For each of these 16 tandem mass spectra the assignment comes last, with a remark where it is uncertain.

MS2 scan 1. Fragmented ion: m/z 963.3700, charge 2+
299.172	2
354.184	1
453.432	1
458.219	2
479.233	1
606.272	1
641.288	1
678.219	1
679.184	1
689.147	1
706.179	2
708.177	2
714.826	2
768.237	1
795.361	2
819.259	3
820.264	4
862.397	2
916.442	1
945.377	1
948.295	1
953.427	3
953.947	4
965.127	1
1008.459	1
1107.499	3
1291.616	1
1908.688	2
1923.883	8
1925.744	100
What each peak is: y7 (862.397) | y10 +GST (1107.499) | y12 +AL (1291.616) | y13 2+ +H (714.826) | b5 (706.179) | b6 +L (819.259) | precursor (1925.744)
Possible peptides:
- C(+119.00)DC(+57.02)HALGSTNGQC(+57.02)DIR - 0.40
- none of these - 0.60

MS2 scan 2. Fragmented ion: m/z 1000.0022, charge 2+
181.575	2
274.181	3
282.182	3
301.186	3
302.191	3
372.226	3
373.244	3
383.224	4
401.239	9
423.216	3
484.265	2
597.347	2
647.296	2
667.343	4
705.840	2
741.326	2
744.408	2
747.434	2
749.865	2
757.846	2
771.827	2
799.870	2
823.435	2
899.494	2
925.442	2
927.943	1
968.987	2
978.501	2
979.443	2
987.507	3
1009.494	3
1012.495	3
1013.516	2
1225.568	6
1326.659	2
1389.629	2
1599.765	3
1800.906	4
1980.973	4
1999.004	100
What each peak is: y3 +PGK (301.186) | y4 +A (372.226) | y11 (987.507) | y13 +TD(+21.98) (1225.568) | b4 (401.239) | b9 (1012.495) | b3-H2O (282.182) | b4-H2O (383.224) | a4 (373.244) | precursor (1999.004)
Possible peptides:
- VTVTPIYTDGEGVSVSAPGK with a sodium ion in place of a proton (+21.982 Da); the site is not settled - 0.40
- none of these - 0.60

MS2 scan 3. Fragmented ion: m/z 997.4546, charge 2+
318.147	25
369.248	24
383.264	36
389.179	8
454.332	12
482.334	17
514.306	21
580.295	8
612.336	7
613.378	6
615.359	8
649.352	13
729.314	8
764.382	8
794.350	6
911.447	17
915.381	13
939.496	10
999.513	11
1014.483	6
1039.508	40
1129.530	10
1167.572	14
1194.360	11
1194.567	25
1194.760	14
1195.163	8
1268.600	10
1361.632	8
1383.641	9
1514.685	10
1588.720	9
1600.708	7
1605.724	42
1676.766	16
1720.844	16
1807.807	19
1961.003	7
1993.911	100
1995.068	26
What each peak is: y7 (729.314) | y9 +DA (915.381) | y11 +TI (1129.530) | y15 (1605.724) | y16 +A (1676.766) | y17 +M (1807.807) | b3 +SVM (318.147) | b4 +A (389.179) | b11 (1194.567) | y15-NH3 (1588.720) | y15-H2O 2+ (794.350) | b15-H2O (1600.708) | precursor (1993.911)
Possible peptides:
- SVMAPFTMTIDAHTN(+0.98)GN(+0.98)GK - 0.50
- none of these - 0.50

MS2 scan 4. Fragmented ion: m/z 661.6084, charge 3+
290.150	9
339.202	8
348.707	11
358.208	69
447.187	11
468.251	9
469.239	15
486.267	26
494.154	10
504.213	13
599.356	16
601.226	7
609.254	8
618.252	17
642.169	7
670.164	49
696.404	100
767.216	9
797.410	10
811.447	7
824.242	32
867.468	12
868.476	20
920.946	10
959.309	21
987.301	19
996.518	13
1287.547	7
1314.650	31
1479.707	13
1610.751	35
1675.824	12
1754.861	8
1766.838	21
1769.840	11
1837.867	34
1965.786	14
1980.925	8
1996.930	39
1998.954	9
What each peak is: y4 (358.208) | y5 +Q (486.267) | y6 +I (599.356) | y7 +P (696.404) | y7 2+ (348.707) | y9 +GN (867.468) | y10 +E (996.518) | b5 (670.164) | b6 +P (767.216) | b7 +G (824.242) | b8 +Y (987.301) | y5-NH3 (469.239) | a5 (642.169) | a8 (959.309) | int PIQ (339.202) | int PGYE (447.187) | int PGYEG (504.213) | int PGYEGN (618.252)
Possible peptides:
- C(+119.00)ESC(+57.02)APGYEGNPIQPGGK - 0.85
- none of these - 0.15

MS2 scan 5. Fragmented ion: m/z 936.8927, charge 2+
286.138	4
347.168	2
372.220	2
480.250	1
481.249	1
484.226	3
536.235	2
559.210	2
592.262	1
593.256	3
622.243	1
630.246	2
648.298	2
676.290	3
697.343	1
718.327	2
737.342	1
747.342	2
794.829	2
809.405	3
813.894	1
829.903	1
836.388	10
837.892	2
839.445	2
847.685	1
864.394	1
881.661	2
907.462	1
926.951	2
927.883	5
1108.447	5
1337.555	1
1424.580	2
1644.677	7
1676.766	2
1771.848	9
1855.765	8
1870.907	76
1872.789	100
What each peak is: y3 +N(+0.98)GR (347.168) | y4 +H (484.226) | y6 +AY (718.327) | y10 (1108.447) | y13 +GTA (1337.555) | y14 +S (1424.580) | y16 +GY (1644.677) | b3 +VEG (286.138) | b5 +YS (536.235) | b6 +G (593.256) | b7-H2O (676.290) | precursor-H2O 2+ (927.883) | precursor (1872.789)
Possible peptides:
- VEGYSGTAGDSMAYHN(+0.98)GR - 0.85
- none of these - 0.15

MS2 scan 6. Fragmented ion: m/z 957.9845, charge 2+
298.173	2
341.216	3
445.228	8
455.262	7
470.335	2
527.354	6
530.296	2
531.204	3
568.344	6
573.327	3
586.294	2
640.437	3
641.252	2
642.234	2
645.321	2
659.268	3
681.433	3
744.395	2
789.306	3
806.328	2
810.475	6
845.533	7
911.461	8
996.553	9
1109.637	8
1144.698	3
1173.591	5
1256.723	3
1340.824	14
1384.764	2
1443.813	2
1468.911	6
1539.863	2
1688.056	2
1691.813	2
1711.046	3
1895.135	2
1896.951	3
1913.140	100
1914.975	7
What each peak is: y3 +PPK (341.216) | y5 +GG (455.262) | y6 +I (568.344) | y7 +L (681.433) | y8 +E (810.475) | y9 +W (996.553) | y10 +L (1109.637) | y11 +F (1256.723) | y12 +Q (1384.764) | b5 (531.204) | b6 +Q (659.268) | b7 +F (806.328) | b6-H2O (641.252) | b6-NH3 (642.234) | b7-NH3 (789.306) | precursor (1914.975)
Possible peptides:
- VSN(+0.98)DNQFLWELIGGPPK - 0.60
- VSNDN(+0.98)QFLWELIGGPPK - 0.35
The site of the modification is ambiguous.

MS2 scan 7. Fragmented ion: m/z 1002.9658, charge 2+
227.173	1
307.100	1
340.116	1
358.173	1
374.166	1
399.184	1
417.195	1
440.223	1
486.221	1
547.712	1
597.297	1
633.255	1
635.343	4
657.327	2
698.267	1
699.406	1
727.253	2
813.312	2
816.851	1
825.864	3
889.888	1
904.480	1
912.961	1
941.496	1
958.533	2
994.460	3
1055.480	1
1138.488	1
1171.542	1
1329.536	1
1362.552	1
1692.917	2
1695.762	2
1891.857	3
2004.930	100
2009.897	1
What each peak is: y5 (635.343) | y12 (1362.552) | y16 2+ (889.888) | y17 +L (1891.857) | b2 +LL (227.173) | b9 (904.480) | b10 +E(+21.98) (1055.480) | b16 (1695.762) | y15-NH3 2+ (816.851) | precursor-NH3 2+ (994.460) | precursor (2004.930)
Possible peptides:
- LLESSLSSSEGEEPVEYK + a sodium ion in place of a proton (+21.982 Da) (site open) - 0.40
- none of these - 0.60

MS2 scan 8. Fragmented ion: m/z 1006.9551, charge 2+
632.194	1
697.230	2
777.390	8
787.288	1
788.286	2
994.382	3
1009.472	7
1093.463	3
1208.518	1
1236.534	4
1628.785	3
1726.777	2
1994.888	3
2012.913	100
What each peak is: y6 (777.390) | b10 (1236.534) | precursor (2012.913)
Possible peptides:
- IIEVEEEQEDPYLNDR plus a sodium ion in place of a proton (+21.982 Da), site not determined - 0.40
- none of these - 0.60

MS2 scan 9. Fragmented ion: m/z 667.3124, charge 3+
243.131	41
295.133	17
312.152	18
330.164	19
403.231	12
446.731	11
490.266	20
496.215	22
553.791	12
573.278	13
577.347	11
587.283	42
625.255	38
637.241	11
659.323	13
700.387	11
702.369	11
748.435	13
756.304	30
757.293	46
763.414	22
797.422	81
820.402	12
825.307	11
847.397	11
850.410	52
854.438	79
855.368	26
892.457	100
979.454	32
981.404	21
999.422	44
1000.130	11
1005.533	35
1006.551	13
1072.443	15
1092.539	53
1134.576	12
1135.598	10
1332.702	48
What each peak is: y4 (587.283) | y6 +PI (797.422) | y7 +G (854.438) | y10 2+ +SGF (573.278) | b5 (496.215) | b6 +E (625.255) | b7 +M (756.304) | b8 +V (855.368) | b10 +SG (999.422) | b10-H2O (981.404)
Possible peptides:
- DVSHGEMVSGFGPIYNYK - 0.90

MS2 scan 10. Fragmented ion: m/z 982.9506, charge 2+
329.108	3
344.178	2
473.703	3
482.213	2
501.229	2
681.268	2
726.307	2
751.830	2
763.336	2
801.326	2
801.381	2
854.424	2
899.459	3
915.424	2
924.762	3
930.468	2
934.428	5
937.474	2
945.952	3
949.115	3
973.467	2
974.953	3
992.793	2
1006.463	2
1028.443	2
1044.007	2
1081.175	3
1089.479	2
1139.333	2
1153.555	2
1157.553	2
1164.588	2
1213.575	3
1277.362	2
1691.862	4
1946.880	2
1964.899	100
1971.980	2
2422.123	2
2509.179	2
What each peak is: none
Possible peptides: unknown

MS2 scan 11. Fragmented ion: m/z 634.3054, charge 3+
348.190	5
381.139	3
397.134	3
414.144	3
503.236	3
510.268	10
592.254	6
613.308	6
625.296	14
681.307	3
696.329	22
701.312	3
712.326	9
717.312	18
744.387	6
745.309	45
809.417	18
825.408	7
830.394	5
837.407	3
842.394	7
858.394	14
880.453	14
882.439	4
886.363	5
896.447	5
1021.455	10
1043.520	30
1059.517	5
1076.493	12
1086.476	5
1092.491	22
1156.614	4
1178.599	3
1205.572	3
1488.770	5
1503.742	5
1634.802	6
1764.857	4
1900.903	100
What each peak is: y4 (510.268) | y5 +D (625.296) | y6 +A (696.329) | y7 +I (809.417) | y8 +A (880.453) | y9 +Y (1043.520) | y10 +I (1156.614) | y13 2+ +PPH (744.387) | y14 +M(+15.99) (1634.802) | b3 +HEM(+15.99) (414.144) | b6 +PPH (745.309) | b7 +I (858.394) | b8 +Y (1021.455) | b9 +A (1092.491) | b10 +I (1205.572) | b6-CH4SO (681.307) | a6 (717.312) | a7 (830.394) | precursor (1900.903) | int IYA (348.190)
Possible peptides:
- HEM(+15.99)PPHIYAIADTAYR - 0.75
- none of these - 0.25

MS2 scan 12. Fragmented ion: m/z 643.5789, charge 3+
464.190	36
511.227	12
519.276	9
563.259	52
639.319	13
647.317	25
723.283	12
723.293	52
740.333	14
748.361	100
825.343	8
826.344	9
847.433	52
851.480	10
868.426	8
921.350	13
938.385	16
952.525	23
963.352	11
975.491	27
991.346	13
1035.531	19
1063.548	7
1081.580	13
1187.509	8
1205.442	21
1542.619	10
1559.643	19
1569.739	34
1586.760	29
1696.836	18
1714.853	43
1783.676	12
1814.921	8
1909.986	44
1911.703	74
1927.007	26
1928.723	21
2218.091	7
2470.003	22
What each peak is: y3 +EC(+57.02)R (464.190) | y4 +V (563.259) | y5 +C(+57.02) (723.293) | y7 +NT (938.385) | y12 (1559.643) | b7 (991.346) | y7-NH3 (921.350) | y12-NH3 (1542.619) | a7 (963.352) | precursor (1928.723)
Possible peptides:
- C(+119.00)FDKFC(+57.02)ANTC(+57.02)VEC(+57.02)R - 0.35
- none of these - 0.65

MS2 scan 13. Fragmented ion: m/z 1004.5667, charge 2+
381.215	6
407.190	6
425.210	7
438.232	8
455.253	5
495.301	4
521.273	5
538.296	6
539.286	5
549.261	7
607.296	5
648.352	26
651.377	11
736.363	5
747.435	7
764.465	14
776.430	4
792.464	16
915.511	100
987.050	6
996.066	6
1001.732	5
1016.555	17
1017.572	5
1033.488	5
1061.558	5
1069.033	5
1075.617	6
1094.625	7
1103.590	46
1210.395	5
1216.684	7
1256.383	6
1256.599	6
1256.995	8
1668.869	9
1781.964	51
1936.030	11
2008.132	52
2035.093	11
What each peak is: y5 (648.352) | y8 +PAV (915.511) | y9 +T (1016.555) | y10 +S (1103.590) | y11 +L (1216.684) | y16 (1668.869) | y17 +I (1781.964) | b8 (792.464) | b11-H2O (1075.617) | a8 (764.465) | precursor (2008.132) | int N(-17.03)GIL (381.215)
Possible peptides:
- LIIGQN(-17.03)GILSTPAVSC(+57.02)IIR - 0.25
- LIIGQ(-17.03)NGILSTPAVSC(+57.02)IIR - 0.15
- none of these - 0.60
The site of the modification is ambiguous.

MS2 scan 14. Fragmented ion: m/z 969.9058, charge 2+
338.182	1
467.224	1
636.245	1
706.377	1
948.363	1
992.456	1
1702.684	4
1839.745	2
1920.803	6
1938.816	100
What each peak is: y15 (1702.684) | y16 +H (1839.745) | precursor (1938.816)
Possible peptides:
- VHSPSSQSSETDQENER and a sodium ion in place of a proton (+21.982 Da), position not fixed by the fragments - 0.40
- none of these - 0.60

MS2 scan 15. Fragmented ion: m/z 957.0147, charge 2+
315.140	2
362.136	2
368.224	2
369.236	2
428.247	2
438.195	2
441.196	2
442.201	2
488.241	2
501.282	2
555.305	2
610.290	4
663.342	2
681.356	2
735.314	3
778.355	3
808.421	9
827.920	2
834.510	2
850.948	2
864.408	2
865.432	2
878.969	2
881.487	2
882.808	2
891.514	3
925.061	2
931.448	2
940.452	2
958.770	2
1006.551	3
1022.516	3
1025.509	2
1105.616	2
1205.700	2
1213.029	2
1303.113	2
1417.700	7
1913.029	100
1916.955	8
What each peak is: y9 (891.514) | y10 +D (1006.551) | y11 +V (1105.616) | b6 (610.290) | b8 +VV (808.421) | b10 +VD (1022.516) | precursor (1913.029)
Possible peptides:
- (+26.02)-GGKPDEVVVDGTVSSTVLK - 0.30
- none of these - 0.70

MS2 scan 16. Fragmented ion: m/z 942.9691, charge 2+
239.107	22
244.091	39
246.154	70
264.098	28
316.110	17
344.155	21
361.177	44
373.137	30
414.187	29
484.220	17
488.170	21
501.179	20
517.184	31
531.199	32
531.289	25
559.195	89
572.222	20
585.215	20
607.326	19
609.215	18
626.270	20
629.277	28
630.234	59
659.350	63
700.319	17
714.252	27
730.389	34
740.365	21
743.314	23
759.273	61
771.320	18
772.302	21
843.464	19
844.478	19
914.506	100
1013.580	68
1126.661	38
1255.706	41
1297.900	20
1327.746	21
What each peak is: y2 +AR (246.154) | y3 +N(+0.98) (361.177) | y5 +AV (531.289) | y6 +Q (659.350) | y7 +A (730.389) | y8 +L (843.464) | y9 +A (914.506) | y10 +V (1013.580) | y11 +L (1126.661) | y12 +E (1255.706) | b2 +NE (244.091) | b3 +E (373.137) | b4 +D (488.170) | b5 +A (559.195) | b6 +A (630.234) | b7 +E (759.273) | y3-NH3 (344.155)
Possible peptides:
- NEEDAAELVALAQAVN(+0.98)AR - 0.99

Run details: Sample species: Homo sapiens. The digesting enzyme was trypsin. Acquisition was done on timsTOF Pro. Fragment m/z values are singly charged equivalents where a charge could be assigned, and as recorded otherwise.